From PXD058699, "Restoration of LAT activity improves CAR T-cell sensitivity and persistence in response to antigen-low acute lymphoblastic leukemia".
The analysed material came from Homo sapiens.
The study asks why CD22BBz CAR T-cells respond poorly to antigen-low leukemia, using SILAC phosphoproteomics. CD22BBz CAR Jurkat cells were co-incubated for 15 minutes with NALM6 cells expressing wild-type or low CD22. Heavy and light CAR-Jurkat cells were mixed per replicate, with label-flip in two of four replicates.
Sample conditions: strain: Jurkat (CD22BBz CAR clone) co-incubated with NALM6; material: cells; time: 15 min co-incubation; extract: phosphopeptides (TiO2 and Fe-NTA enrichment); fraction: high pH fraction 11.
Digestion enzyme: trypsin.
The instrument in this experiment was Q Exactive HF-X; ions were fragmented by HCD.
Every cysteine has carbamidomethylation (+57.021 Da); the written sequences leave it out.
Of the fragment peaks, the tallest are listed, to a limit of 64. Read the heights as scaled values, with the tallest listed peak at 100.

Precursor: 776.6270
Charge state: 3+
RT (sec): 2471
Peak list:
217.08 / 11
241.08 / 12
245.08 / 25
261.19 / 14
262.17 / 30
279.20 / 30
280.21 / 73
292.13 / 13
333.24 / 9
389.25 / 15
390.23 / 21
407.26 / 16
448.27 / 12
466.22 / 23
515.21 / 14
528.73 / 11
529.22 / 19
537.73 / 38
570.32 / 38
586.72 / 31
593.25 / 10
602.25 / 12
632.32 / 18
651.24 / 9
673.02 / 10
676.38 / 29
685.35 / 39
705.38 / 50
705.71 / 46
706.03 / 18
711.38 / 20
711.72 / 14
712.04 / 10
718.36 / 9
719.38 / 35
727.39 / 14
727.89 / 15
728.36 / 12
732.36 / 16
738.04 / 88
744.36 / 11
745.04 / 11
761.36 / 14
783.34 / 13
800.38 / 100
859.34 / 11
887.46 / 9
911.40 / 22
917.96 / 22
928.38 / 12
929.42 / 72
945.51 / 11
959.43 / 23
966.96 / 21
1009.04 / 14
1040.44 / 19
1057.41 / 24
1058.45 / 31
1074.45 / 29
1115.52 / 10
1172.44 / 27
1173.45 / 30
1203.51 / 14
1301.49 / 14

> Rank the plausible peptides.
K[Label:2H(4)]SLDS[Phospho]DES[Phospho]EDEEDDYQQK[Label:2H(4)]
Match probability: 98%

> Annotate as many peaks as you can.
261.19 is y2-18; 262.17 is y2-17; 279.20 is y2; 333.24 is b3; 389.25 is y3-18; 390.23 is y3-17; 407.26 is y3; 448.27 is b4; 570.32 is y4; 586.72 is b10-98^2+; 632.32 is b6-98; 651.24 is b11-98^2+; 685.35 is y5; 761.36 is b7-98; 783.34 is y6-17; 800.38 is y6; 859.34 is b7; 911.40 is y7-18; 929.42 is y7; 1040.44 is y8-18; 1057.41 is b9-98; 1058.45 is y8; 1172.44 is b10-98; 1301.49 is b11-98